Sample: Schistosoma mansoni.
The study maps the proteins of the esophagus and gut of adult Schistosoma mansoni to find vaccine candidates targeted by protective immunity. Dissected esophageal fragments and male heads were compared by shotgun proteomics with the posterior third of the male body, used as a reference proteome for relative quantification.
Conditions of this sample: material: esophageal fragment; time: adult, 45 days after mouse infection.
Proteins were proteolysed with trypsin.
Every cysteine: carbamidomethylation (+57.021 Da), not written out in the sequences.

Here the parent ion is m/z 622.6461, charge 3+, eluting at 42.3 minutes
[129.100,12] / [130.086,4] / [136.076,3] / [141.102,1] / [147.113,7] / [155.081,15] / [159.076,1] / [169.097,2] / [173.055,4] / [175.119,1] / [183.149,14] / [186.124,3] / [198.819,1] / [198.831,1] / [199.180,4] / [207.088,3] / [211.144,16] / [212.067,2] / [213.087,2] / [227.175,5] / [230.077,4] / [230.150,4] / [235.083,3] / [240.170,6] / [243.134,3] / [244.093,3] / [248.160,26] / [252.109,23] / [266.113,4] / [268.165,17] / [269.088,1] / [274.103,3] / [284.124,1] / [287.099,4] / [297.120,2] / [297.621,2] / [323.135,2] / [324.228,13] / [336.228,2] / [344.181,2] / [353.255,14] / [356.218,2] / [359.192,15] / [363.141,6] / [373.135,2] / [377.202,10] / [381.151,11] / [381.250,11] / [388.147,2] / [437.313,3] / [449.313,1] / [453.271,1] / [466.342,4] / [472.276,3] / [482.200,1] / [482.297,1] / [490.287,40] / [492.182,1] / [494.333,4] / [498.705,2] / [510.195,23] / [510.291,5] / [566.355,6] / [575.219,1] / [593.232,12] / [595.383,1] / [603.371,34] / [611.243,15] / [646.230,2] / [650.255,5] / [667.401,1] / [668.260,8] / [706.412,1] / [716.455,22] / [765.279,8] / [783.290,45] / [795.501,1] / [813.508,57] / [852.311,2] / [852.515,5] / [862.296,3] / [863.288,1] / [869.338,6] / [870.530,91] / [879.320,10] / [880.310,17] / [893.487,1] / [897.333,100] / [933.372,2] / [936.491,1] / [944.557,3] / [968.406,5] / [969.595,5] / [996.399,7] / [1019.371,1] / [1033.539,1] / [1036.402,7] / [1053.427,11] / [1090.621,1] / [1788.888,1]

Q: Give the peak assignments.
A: y1 = 147.113, y2 = 248.160, y3 = 377.202, y4 = 490.287, y5 = 603.371, y6 = 716.455, y7 = 813.508, y8 = 870.530, y9 = 969.595, b2 = 252.109, b3 = 381.151, b4 = 510.195, b5 = 611.243, b6 = 668.260, b7 = 783.290, b8 = 897.333, b9 = 996.399, b9^2+ = 498.705, b10 = 1053.427, y1-NH3 = 130.086, y2-H2O = 230.150, y3-H2O = 359.192, y4-H2O = 472.276, y7-H2O = 795.501, y8-H2O = 852.515, b2-NH3 = 235.083, b3-H2O = 363.141, b4-H2O = 492.182, b5-H2O = 593.232, b5-H2O^2+ = 297.120, b6-H2O = 650.255, b7-H2O = 765.279, b8-H2O = 879.320, b8-NH3 = 880.310, b10-NH3 = 1036.402, a4 = 482.200, a8 = 869.338, a9 = 968.406, internal GP = 155.081, internal TG = 159.076, internal GD = 173.055, internal PL-CO = 183.149, internal LI-CO = 199.180, internal PL = 211.144, internal LI = 227.175, internal DN = 230.077, internal IE = 243.134, internal NE = 244.093, internal GPL = 268.165, internal TGD = 274.103, internal GDN = 287.099, internal PLI = 324.228, internal IET = 344.181, internal IIE = 356.218, internal NEE = 373.135, internal GPLI = 381.250, internal TGDN = 388.147, internal PLII = 437.313, internal PLIIE = 566.355, internal PLIIET = 667.401

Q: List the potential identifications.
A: HNEETGDNVGPLIIETK, 99%